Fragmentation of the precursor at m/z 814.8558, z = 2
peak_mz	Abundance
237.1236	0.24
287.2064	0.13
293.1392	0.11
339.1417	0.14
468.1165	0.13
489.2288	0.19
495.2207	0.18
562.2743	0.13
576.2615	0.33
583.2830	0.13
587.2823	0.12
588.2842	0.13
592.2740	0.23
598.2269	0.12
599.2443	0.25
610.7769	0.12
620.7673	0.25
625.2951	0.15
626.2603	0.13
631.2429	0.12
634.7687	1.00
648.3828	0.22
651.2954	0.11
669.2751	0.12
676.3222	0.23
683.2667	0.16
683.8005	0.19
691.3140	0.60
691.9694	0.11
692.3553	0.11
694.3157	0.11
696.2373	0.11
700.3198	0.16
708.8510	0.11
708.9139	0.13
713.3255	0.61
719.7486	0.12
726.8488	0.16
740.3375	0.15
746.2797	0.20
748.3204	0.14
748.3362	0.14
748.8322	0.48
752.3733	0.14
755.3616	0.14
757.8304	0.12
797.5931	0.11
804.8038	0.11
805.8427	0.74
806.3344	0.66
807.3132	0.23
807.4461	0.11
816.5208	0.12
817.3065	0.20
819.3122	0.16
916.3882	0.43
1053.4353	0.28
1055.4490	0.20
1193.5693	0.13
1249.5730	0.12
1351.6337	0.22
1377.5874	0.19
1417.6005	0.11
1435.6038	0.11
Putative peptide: H(+57.02)GSYEDAVHSGALND
Confidence: unlikely, 35%
Other candidates: (+57.02)-HGSYEDAVHSGALND (unlikely, 30%)
Too few site-determining ions to place the modification firmly.
Neutral mass: 1627.697 Da
Ions assigned (top candidate):
m/z 489.23: y5+
m/z 576.26: y6+
m/z 713.33: y7+
m/z 1377.59: y13+
m/z 339.14: b3+
m/z 631.24: b5+
m/z 746.28: b6+
m/z 817.31: b7+
m/z 916.39: b8+
m/z 1053.44: b9+
m/z 599.24: b11++
m/z 634.77: b12++
m/z 691.31: b13++
m/z 748.34: b14++
m/z 1417.60: y14-NH3+
m/z 805.84: prec-H2O++
m/z 806.33: prec-NH3++

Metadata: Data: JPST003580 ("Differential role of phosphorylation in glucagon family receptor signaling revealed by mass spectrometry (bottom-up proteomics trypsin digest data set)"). The sample originates from Homo sapiens. Sample conditions: strain: FreeStyle 293-F; material: cells; treatment: glucagon (1-29); dose: 1 µM; time: 10 min. The digesting enzyme was trypsin.